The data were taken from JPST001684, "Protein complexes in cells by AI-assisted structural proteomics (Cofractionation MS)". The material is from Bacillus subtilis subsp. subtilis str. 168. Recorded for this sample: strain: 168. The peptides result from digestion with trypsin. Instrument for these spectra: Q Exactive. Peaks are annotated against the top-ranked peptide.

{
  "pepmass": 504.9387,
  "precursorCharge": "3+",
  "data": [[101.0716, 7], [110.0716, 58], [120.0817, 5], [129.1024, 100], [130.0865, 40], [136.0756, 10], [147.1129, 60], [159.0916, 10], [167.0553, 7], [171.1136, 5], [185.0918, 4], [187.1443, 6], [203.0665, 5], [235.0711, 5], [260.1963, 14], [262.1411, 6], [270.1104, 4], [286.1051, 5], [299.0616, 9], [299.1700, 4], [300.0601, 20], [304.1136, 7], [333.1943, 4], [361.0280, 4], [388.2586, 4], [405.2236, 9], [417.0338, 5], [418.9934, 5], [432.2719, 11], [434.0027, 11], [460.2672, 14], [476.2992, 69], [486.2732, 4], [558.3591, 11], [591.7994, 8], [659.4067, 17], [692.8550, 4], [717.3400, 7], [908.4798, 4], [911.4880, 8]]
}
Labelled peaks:
- 129.1024: y1-H2O
- 147.1129: y1
- 110.0716: immonium H
- 130.0865: y1-NH3
- 659.4067: y7
- 260.1963: y2
- 558.3591: y6
- 911.4880: y9
- 304.1136: SDT internal
- 717.3400: b7
- 286.1051: SDT-H2O internal
- 692.8550: y14^2
- 299.1700: GLGA internal
- 388.2586: y4
Peptide candidates:
#1 KSDTAVDHTGLGAIK - 50%
#2 KSDTAVDHTGIGAIK - 50%